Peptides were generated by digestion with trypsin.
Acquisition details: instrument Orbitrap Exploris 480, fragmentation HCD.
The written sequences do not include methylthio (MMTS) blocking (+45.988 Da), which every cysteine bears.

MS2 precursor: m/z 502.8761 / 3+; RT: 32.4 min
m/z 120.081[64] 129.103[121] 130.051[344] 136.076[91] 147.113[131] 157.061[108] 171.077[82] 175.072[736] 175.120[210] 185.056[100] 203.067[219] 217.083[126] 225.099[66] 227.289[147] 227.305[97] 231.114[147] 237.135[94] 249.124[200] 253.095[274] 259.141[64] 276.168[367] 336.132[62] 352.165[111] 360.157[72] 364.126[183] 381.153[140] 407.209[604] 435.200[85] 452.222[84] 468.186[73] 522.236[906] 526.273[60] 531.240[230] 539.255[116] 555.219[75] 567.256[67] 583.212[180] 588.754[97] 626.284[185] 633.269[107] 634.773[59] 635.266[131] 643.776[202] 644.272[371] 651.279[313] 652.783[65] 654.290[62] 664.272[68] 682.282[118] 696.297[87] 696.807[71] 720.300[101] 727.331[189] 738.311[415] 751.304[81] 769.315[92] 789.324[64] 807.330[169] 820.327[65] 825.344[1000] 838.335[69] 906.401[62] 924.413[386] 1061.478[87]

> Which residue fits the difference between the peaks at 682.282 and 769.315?
The distance between the peaks is 87.033, which fits the residue mass of serine (S), 87.032.

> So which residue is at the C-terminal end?
Arginine (R)

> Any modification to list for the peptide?
No, none.

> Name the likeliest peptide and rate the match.
DSQDHVSSEDMTR
Match probability: 0.99

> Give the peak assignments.
a2 175.072 | y1 175.120 | b2-H2O 185.056 | b2 203.067 | int. SE 217.083 | int. DH-CO 225.099 | int. HV 237.135 | int. DH 253.095 | y2-NH3 259.141 | y2 276.168 | int. DHV 352.165 | int. QDH 381.153 | y3 407.209 | int. SQDH 468.186 | y4 522.236 | y9^2+ 531.240 | a5 555.219 | b5 583.212 | y10^2+ 588.754 | y5-H2O 633.269 | y11-H2O^2+ 643.776 | y11-NH3^2+ 644.272 | y5 651.279 | y11^2+ 652.783 | a6 654.290 | b6-H2O 664.272 | b6 682.282 | y12^2+ 696.297 | y6-H2O 720.300 | y6 738.311 | b7-H2O 751.304 | b7 769.315 | y7-H2O 807.330 | y7 825.344 | b8-H2O 838.335 | y8-H2O 906.401 | y8 924.413 | y9 1061.478

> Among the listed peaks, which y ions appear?
y1, y2, y3, y4, y5, y6, y7, y8, y9, y10, y11 and y12.

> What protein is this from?
Probable ADP-ribosylation factor GTPase-activating protein AGD14 (AGD14, Q8RXE7), residues 134 to 146 (not unique: other genes encoding it, 2).